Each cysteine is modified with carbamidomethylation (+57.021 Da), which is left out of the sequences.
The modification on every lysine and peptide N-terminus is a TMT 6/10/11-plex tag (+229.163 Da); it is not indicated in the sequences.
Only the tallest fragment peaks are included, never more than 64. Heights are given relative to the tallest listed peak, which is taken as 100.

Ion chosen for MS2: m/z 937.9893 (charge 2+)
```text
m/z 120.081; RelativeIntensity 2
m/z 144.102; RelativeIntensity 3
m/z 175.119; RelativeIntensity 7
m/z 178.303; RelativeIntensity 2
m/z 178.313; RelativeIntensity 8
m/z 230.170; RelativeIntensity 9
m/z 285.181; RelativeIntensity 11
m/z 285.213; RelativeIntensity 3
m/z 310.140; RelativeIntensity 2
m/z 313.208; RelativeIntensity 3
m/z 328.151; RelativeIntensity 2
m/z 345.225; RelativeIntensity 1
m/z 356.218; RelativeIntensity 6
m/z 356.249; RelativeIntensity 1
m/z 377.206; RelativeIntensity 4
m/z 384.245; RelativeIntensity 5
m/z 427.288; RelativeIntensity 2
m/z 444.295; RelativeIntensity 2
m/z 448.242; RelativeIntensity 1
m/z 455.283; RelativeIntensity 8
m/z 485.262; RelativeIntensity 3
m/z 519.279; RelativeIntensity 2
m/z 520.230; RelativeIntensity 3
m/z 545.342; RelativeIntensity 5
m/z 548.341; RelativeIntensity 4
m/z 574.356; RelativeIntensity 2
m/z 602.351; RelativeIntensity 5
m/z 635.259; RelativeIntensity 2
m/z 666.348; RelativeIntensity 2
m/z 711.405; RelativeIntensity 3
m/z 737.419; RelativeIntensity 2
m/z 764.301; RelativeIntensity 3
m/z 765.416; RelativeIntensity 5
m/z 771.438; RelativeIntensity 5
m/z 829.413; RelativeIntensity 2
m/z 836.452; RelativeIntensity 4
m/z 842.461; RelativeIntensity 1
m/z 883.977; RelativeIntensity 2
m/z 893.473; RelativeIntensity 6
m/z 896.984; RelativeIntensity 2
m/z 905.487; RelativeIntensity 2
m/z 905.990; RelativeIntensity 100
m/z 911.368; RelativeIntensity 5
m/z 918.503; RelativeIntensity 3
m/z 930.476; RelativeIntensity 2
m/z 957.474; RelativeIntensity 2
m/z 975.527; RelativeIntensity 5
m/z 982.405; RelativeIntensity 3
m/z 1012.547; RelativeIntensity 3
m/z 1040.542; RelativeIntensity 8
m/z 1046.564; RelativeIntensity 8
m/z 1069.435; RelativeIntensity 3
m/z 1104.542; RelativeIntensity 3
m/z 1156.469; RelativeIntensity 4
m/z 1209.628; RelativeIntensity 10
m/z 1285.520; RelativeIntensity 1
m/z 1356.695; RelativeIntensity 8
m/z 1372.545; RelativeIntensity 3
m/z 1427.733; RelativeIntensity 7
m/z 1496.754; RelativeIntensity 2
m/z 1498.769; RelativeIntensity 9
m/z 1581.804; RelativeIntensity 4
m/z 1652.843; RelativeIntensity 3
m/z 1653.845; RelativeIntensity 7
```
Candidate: M[Oxidation]AAFYAGFPETVAVR
Assignment confidence: 99%
Also possible: none in contention
Calculated mass: 1873.9599 Da | Mass error: +2.2 ppm | Bonds covered: 12 of 14 | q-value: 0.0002 | Protein: 3-ketoacyl-CoA thiolase 2, peroxisomal (PED1, Q56WD9) | Organism: Arabidopsis thaliana | Neutral mass: 1873.964 Da | Residues whose order the peaks leave open: P9-E10, A13-V14
Peak assignments:
120.081	F immonium
175.119	y1
230.170	whole tag
310.140	internal PET-18
328.151	internal PET
345.225	y3
377.206	b1
384.245	b2-64
444.295	y4
448.242	b2
455.283	b3-64
519.279	b3
545.342	y5
602.351	b4-64
666.348	b4
765.416	b5-64
771.438	y7
829.413	b5
836.452	b6-64
893.473	b7-64
905.990	precursor-64^2
918.503	y8
957.474	b7
975.527	y9
1040.542	b8-64
1046.564	y10
1104.542	b8
1209.628	y11
1356.695	y12
1427.733	y13
1498.769	y14

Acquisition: Sample species: Arabidopsis thaliana. Sample conditions: strain: Col-4; material: seedlings; genotype: wild type; medium: half-strength Murashige and Skoog, 1% sucrose, agar; fraction: 5. Proteolysis: trypsin. Mass spectrometer: Orbitrap Fusion Lumos. Fragmentation method: HCD.